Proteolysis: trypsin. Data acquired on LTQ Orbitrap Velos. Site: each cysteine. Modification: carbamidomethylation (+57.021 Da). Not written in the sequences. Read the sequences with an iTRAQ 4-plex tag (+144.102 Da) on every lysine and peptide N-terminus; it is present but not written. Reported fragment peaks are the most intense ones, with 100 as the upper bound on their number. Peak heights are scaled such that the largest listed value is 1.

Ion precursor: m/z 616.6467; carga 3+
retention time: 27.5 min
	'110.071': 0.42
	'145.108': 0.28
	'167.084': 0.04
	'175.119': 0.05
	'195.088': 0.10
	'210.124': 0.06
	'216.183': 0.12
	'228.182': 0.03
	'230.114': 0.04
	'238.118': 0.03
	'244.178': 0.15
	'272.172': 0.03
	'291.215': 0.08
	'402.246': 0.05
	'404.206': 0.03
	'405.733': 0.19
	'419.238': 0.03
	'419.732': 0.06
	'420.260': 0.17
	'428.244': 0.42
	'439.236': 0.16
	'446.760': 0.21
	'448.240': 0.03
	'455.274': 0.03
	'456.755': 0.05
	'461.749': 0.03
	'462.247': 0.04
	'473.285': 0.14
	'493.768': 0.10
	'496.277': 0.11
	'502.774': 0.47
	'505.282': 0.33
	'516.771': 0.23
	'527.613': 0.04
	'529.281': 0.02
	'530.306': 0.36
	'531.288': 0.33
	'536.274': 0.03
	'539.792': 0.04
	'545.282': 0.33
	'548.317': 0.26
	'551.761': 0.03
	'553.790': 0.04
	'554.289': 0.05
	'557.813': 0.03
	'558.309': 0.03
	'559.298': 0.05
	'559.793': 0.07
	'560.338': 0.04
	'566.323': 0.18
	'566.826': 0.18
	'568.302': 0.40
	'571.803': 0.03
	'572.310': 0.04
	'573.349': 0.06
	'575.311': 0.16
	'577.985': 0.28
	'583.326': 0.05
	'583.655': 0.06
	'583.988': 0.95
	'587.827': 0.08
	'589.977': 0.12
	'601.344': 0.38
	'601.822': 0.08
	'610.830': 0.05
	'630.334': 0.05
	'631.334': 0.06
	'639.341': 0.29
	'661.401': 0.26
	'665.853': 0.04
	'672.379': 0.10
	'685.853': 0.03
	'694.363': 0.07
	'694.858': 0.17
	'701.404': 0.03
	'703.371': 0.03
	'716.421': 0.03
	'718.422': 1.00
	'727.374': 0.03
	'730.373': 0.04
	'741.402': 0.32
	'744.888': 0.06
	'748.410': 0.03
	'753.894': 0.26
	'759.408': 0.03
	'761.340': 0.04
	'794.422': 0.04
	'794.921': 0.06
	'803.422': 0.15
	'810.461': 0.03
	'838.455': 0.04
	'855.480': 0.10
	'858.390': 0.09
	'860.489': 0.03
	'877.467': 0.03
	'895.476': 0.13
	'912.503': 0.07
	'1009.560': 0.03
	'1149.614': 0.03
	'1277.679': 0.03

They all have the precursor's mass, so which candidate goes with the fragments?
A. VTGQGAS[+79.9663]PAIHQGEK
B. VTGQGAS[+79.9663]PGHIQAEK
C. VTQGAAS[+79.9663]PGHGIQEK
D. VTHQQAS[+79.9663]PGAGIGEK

Pick C, VTQGAAS[+79.9663]PGHGIQEK. Counting the matched b and y ions gives 7 for A, 5 for B, 16 for C and 4 for D.

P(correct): 0.99
Peak assignments: {"y1 +K": 291.215, "y2 +E": 420.260, "y3 +Q": 548.317, "y4 +I": 661.401, "y5 +G": 718.422, "y6 +H": 855.480, "y6++": 428.244, "y7 +G": 912.503, "y7++": 456.755, "y8 +P": 1009.560, "y8++": 505.282, "b1 +V": 244.178, "b3 +TQ": 473.285, "b4 +G": 530.306, "b5 +A": 601.344, "b6 +A": 672.379, "y2-H2O": 402.246, "y3-NH3": 531.288, "y6-H2O++": 419.238, "y6-NH3++": 419.732, "y7-NH3++": 448.240, "y8-H2O++": 496.277, "y9-H3PO4++": 539.792, "y10-H3PO4": 1149.614, "y10-H3PO4++": 575.311, "y11-H3PO4++": 610.830, "y12-H3PO4": 1277.679, "y12-H3PO4++": 639.341, "y13-H3PO4++": 703.371, "y14-H3PO4++": 753.894, "b3-H2O": 455.274, "b7-H3PO4": 741.402, "b8-H3PO4": 838.455, "b9-H3PO4": 895.476, "b10-H3PO4++": 516.771, "b11-H3PO4++": 545.282, "b12-H3PO4++": 601.822, "b13-H3PO4++": 665.853, "b14-H3PO4++": 730.373, "a1": 216.183, "a5": 573.349, "parent-H3PO4+++": 583.988, "internal GH": 195.088, "internal TQ": 230.114, "internal PGHGI": 462.247, "imm(H)": 110.071, "tag ion": 145.108}